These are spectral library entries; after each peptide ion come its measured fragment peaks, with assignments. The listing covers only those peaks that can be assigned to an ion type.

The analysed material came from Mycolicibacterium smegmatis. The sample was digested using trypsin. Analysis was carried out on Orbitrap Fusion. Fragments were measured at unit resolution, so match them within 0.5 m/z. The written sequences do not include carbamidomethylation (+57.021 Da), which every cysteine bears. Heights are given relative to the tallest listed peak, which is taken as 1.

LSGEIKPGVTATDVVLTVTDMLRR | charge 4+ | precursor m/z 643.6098
    173.07|0.117 a2
    175.20|0.053 y1
    201.11|0.074 b2
    288.22|0.054 y4^2+
    387.19|0.051 b4
    575.40|0.052 y4
    602.53|0.067 y10^2+
    652.13|0.137 y11^2+
    691.58|0.074 y19^3+
    709.50|0.092 y12^2+
    760.17|0.120 y13^2+
    820.46|0.108 y23^3+
    846.30|0.093 y15^2+
    924.26|0.091 y17^2+
    963.87|0.085 y18-18^2+ or y18-17^2+
    972.84|1.000 y18^2+
    1087.58|0.021 y9-17
Chance of being right: 0.99

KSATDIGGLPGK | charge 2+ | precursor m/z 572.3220
    129.10|0.754 y1-18
    147.19|0.276 y1
    204.15|0.393 y2
    283.16|0.090 y3-18
    301.23|1.000 y3
    503.23|0.083 b5
    528.25|0.111 y6
    641.46|0.105 y7
    730.47|0.134 b8
    815.47|0.152 a9
    825.57|0.070 b9-18
    843.47|0.278 b9
    857.44|0.105 y9
    928.63|0.094 y10
    1015.61|0.156 y11
Chance of being right: 0.99

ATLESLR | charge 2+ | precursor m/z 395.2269
    145.13|0.458 a2
    155.12|0.144 b2-18
    157.12|0.139 y1-18
    158.10|0.265 y1-17
    173.11|0.426 b2
    175.11|0.946 y1
    268.16|0.112 b3-18
    288.26|0.154 y2
    358.25|0.130 y3-17
    375.26|0.665 y3
    376.20|0.095 y3 iso1
    486.28|0.282 y4-18
    504.28|1.000 y4
    505.17|0.212 y4 iso1
    617.43|0.823 y5
    618.47|0.198 y5 iso1
    718.45|0.099 y6
Chance of being right: 0.99